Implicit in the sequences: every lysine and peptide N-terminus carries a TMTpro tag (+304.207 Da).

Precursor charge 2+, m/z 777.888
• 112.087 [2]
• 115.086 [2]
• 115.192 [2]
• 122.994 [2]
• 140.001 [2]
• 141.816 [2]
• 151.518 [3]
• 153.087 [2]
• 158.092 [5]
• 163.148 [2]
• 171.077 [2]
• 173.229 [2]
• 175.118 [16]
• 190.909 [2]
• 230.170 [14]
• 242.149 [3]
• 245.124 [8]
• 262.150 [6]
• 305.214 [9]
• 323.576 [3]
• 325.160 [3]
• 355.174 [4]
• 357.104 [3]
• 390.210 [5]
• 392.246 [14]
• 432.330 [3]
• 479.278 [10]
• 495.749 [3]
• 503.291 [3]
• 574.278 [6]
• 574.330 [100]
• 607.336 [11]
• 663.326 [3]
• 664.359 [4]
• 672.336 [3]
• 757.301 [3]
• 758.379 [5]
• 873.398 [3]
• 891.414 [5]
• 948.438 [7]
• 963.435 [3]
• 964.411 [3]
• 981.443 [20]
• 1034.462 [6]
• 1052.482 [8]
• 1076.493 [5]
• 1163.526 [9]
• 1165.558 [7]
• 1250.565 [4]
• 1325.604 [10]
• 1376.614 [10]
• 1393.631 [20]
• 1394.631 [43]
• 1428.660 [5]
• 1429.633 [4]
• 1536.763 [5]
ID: SSQGDSDALQSR
Confidence: confident
PTMs: only the fixed ones
Calculated monoisotopic mass: 1553.7606 Da
Matched intensity: 62%
Cleavages seen: 9 of 11
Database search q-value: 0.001
Protein: Laminin subunit alpha-3 (Lama3, Q61789)
Protein positions: 804-815
Organism: Mus musculus
Fragment matches: {"immonium R-NH3": 112.087, "y1-NH3+": 158.092, "y1+": 175.118, "int. LQ": 242.149, "y2-NH3+": 245.124, "y2+": 262.150, "cleaved tag": 305.214, "y3+": 390.210, "b1+": 392.246, "b2+": 479.278, "y4+": 503.291, "y5+": 574.330, "b3+": 607.336, "b4+": 664.359, "y6-NH3+": 672.336, "y7-H2O+": 758.379, "y8-H2O+": 873.398, "y8+": 891.414, "y9+": 948.438, "b7-H2O+": 963.435, "b7-NH3+": 964.411, "b7+": 981.443, "b8-H2O+": 1034.462, "b8+": 1052.482, "y10+": 1076.493, "y11+": 1163.526, "b9+": 1165.558}

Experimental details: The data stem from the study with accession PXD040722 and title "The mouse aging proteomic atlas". The sample material stems from Mus musculus. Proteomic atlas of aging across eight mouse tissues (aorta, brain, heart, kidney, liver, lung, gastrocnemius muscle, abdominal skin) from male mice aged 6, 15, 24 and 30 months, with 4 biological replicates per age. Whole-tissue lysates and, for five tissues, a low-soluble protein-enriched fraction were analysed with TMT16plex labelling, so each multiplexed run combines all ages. Sample details: strain: C57BL/6J; genotype: wild type; mixed in run: ages 6, 15, 24 and 30 months. The proteins had been digested by trypsin. Spectra were acquired on Orbitrap Fusion Lumos.